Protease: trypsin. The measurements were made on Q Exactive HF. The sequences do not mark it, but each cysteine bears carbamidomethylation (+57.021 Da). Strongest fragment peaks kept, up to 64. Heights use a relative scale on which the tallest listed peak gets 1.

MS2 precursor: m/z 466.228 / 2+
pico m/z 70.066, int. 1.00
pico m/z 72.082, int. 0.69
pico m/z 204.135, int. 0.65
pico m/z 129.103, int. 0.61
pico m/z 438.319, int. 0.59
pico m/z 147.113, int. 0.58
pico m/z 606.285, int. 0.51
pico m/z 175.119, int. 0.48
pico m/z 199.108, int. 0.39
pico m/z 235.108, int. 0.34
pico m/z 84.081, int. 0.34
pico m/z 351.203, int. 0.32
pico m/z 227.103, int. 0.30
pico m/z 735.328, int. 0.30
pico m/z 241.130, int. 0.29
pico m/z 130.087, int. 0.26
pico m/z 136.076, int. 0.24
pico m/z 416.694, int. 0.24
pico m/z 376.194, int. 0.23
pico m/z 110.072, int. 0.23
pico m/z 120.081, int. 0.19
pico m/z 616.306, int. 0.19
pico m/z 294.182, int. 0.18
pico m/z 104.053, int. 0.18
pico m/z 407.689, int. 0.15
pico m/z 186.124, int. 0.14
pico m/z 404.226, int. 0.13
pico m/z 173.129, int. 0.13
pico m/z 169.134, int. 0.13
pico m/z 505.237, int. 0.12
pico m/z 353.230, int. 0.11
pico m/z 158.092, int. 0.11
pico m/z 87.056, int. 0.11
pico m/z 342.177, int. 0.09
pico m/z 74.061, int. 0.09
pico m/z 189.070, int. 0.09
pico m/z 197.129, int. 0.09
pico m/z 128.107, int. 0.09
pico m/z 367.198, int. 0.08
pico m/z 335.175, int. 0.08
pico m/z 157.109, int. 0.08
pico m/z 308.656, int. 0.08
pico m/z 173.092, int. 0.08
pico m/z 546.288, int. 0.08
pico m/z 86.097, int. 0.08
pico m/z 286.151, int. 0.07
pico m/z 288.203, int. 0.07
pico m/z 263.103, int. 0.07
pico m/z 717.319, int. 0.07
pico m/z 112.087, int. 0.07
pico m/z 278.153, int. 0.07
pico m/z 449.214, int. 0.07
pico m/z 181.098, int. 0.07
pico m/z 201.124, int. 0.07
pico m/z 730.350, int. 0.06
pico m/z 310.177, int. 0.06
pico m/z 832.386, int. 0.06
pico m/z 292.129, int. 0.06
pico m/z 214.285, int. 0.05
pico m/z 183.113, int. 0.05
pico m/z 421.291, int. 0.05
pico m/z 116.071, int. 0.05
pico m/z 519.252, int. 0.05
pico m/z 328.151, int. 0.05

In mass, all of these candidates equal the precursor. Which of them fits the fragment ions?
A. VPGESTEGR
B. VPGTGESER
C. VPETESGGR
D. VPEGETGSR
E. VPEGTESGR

C = VPETESGGR. Per candidate, the matched b and y ions number 5 for A, 5 for B, 8 for C, 6 for D and 6 for E.

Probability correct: 99%
Ion assignments:
70.066,imm P
72.082,imm V
74.061,imm T
112.087,imm R-NH3
157.109,y1-H2O
158.092,y1-NH3
169.134,a2
175.119,y1
197.129,b2
328.151,int PET
376.194,y4
407.689,y8-H2O^2+
416.694,y8^2+
505.237,y5
606.285,y6
717.319,y7-H2O
735.328,y7
832.386,y8